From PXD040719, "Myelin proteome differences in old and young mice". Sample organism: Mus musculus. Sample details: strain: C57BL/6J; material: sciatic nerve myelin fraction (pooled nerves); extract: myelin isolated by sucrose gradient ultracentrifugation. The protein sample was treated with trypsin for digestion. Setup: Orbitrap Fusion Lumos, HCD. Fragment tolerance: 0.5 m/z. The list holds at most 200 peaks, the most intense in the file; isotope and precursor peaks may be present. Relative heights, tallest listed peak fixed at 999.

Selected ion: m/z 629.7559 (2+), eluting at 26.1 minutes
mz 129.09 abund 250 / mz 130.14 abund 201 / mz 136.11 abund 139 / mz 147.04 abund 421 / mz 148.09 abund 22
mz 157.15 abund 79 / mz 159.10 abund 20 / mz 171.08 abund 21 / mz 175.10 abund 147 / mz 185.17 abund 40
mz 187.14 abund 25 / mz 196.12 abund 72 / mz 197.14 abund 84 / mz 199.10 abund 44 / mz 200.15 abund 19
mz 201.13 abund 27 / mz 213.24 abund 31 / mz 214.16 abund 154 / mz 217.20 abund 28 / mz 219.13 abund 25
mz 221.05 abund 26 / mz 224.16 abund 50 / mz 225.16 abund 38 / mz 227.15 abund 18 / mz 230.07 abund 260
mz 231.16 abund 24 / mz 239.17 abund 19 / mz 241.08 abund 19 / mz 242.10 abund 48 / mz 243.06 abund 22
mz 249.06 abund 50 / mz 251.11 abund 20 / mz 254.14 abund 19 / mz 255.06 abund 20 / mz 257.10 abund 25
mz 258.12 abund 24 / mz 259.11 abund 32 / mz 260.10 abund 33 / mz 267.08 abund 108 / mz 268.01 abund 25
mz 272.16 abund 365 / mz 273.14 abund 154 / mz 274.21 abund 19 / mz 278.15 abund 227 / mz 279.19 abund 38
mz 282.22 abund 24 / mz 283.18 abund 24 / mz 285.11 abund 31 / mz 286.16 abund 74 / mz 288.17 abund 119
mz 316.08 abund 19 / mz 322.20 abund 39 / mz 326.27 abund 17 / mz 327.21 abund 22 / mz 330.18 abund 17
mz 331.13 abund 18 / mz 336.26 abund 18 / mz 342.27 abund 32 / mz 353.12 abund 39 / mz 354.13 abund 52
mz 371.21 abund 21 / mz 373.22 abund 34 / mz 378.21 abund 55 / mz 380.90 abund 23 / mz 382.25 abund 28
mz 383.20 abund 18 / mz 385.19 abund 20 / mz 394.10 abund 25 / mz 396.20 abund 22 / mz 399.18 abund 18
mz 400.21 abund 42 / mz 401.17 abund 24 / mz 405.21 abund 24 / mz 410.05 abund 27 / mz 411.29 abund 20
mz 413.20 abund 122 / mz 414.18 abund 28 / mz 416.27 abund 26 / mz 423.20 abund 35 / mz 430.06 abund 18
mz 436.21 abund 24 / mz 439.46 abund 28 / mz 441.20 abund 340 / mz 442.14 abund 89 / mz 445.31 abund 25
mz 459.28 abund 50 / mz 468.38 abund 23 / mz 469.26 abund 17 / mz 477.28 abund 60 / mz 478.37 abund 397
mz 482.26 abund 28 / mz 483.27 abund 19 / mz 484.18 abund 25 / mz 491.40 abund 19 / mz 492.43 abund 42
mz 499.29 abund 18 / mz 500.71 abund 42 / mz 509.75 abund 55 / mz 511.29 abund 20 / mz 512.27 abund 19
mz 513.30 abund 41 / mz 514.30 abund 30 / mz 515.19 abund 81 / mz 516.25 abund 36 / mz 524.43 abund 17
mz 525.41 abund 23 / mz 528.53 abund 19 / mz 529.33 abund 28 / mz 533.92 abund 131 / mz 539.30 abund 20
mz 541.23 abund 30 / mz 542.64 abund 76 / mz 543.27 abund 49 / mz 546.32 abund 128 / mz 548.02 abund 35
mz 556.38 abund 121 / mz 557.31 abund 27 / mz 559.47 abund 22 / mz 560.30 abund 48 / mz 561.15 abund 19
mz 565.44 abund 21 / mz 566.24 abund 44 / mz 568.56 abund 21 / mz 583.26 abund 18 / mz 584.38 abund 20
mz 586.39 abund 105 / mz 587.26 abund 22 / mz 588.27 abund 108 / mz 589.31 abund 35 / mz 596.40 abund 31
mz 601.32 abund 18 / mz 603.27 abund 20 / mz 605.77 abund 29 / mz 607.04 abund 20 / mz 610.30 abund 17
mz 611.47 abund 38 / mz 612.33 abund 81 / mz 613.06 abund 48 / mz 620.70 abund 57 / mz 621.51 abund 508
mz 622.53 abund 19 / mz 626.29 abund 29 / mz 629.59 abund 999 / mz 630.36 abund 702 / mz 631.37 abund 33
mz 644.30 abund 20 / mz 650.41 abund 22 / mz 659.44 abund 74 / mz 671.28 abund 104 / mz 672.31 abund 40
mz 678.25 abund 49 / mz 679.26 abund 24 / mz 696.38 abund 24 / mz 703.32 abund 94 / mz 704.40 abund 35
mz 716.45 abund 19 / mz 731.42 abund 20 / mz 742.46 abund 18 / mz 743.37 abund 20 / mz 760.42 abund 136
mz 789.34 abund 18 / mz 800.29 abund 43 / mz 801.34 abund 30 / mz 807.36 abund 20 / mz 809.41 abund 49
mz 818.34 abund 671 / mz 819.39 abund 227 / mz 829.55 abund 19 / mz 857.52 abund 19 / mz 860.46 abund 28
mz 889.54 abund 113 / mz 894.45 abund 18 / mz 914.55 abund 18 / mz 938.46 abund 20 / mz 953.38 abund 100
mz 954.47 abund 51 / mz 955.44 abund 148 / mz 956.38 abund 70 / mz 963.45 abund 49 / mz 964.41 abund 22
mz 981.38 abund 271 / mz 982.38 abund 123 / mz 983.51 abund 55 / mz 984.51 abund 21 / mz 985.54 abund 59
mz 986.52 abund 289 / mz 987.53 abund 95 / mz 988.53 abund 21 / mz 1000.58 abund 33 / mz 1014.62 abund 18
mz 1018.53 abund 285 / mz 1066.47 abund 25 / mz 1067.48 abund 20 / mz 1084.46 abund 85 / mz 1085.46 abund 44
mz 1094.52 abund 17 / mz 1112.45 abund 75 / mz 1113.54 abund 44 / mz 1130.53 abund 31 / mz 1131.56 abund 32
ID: SSEHFDDYMK, probability 99%
Modifications: none | Calculated mass: 1257.4972 Da | Mass error: +0.0 ppm | Explained intensity: 35% | Cleavages seen: 8 of 9 | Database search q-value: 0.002 | From protein: Myelin P2 protein (Pmp2, P24526) | Protein positions: 13-22 | Taxon: Mus musculus | Neutral mass: 1257.497 Da
Ions assigned:
* 278.15 = y2
* 556.38 = y4
* 671.28 = y5
* 818.34 = y6
* 955.44 = y7
* 478.37 = y7 2+
* 1084.46 = y8
* 586.39 = y9 2+
* 175.10 = b2
* 588.27 = b5
* 703.32 = b6
* 981.38 = b8
* 1112.45 = b9
* 129.09 = y1-H2O
* 1066.47 = y8-H2O
* 533.92 = y8-H2O 2+
* 157.15 = b2-H2O
* 286.16 = b3-H2O
* 413.20 = a4
* 953.38 = a8
* 147.04 = y1 or a2
* 441.20 = y3 or b4
* 620.70 = p-H2O 2+
* 136.11 = Y immonium
* 557.31 = y4 13C
* 589.31 = b5 13C
* 672.31 = y5 13C
* 704.40 = b6 13C
* 819.39 = y6 13C
* 956.38 = y7 13C
* 982.38 = b8 13C
* 1085.46 = y8 13C
* 1113.54 = b9 13C